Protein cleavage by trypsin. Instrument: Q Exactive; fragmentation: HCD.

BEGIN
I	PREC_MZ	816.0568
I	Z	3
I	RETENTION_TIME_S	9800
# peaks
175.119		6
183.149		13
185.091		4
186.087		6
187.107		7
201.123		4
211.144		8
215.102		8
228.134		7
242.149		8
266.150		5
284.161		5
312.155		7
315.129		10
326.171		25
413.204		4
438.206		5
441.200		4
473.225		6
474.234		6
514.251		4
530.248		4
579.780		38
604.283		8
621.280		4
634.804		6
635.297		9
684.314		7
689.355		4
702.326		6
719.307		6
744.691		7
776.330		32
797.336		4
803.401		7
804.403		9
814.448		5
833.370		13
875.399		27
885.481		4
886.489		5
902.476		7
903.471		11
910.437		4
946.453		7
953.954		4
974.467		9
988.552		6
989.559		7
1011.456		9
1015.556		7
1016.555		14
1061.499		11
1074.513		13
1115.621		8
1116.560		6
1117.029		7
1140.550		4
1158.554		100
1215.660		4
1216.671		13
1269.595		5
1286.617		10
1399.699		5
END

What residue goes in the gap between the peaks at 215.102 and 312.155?
It works out to 97.053, which fits proline (P) (residue mass 97.053).

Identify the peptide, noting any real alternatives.
VDPLDSTSTMLQP[Oxidation]AVVGDEHYR (99%)

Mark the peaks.
175.119 is y1, 604.283 is y4, 719.307 is y5, 776.330 is y6, 875.399 is y7, 438.206 is y7++, 974.467 is y8, 1158.554 is y10, 579.780 is y10++, 1286.617 is y11, 1399.699 is y12, 910.437 is y16++, 953.954 is y17++, 1011.456 is y18++, 744.691 is y20+++, 215.102 is b2, 312.155 is b3, 514.251 is y9-H2O++, 1140.550 is y10-H2O, 1269.595 is y11-NH3, 634.804 is y11-H2O++, 635.297 is y11-NH3++, 187.107 is a2, 284.161 is a3, 183.149 is int(PL-CO), 185.091 is int(P[Oxidation]A), 211.144 is int(PL), 242.149 is int(LQ), 326.171 is int(DPL), 413.204 is int(PLDS), 441.200 is int(DPLD), 474.234 is int(TMLQ)